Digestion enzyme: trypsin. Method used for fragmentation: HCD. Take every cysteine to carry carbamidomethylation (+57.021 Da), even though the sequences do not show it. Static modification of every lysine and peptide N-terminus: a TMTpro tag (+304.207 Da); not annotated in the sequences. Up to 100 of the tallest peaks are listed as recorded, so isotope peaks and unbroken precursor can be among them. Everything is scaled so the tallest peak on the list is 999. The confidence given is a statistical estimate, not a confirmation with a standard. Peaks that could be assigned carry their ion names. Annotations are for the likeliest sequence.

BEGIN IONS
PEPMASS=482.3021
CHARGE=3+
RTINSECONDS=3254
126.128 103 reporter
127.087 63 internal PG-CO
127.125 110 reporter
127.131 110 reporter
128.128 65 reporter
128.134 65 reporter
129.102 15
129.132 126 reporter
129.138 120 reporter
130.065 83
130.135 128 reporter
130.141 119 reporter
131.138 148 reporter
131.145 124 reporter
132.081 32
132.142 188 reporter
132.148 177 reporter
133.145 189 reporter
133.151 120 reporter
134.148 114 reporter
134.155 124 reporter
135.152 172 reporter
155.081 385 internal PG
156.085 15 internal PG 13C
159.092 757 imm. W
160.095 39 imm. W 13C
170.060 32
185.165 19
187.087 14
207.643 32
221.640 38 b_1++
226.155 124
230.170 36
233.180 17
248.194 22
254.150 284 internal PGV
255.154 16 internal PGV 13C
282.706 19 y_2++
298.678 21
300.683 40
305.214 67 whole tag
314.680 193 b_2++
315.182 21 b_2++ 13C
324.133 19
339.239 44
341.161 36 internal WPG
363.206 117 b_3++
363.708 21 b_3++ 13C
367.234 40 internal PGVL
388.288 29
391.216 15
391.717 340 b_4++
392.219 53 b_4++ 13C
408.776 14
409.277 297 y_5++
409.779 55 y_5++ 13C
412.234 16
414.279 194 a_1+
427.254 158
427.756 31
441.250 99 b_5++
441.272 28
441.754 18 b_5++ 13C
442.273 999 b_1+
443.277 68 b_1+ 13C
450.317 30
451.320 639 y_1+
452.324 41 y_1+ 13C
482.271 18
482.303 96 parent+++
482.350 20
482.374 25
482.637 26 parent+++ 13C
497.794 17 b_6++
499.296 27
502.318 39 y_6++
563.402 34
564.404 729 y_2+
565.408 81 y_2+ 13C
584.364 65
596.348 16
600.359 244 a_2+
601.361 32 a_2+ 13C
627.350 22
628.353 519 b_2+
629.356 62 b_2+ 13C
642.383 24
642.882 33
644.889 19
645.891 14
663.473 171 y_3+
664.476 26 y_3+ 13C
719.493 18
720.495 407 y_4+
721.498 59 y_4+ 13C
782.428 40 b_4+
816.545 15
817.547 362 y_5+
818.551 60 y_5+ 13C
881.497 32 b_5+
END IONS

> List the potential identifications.
HWPGVLK
Match probability: 0.98